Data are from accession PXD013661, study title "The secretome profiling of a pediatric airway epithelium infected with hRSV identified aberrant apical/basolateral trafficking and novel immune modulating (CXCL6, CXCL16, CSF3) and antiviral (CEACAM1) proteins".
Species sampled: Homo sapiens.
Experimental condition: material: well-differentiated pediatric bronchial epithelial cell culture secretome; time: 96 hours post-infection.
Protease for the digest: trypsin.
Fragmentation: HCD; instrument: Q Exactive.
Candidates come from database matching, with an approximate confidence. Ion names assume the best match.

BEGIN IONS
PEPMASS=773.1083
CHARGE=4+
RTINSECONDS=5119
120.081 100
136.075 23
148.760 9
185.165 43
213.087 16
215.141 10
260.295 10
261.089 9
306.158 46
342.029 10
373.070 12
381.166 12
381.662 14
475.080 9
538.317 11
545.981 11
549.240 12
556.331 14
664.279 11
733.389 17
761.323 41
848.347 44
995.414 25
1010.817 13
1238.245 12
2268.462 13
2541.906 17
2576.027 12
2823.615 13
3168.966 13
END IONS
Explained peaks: 306.158 is y2 +MR; 549.240 is y4 +QD; 664.279 is y5 +D; 761.323 is y6 +P; 381.166 is y6^2+; 848.347 is y7 +S; 995.414 is y8 +F; 556.331 is b5; 538.317 is b5-H2O; 185.165 is a2; 213.087 is internal PD; 261.089 is internal ME; 120.081 is imm. F; 136.075 is imm. Y
Peptide call: VIETLLMDTPSSYEAAMELFSPDQDMR
Est. probability: 0.90
Modified residues: none
Molecular formula: C133H209N31O47S3
Bonds covered: 7 of 26
Source protein: Uteroglobin (SCGB1A1, P11684)
Location: 30-56
Measured neutral mass: 3088.404 Da
Order taken from the database: V1-L5, L6-L19, Q24-D25, M26-R27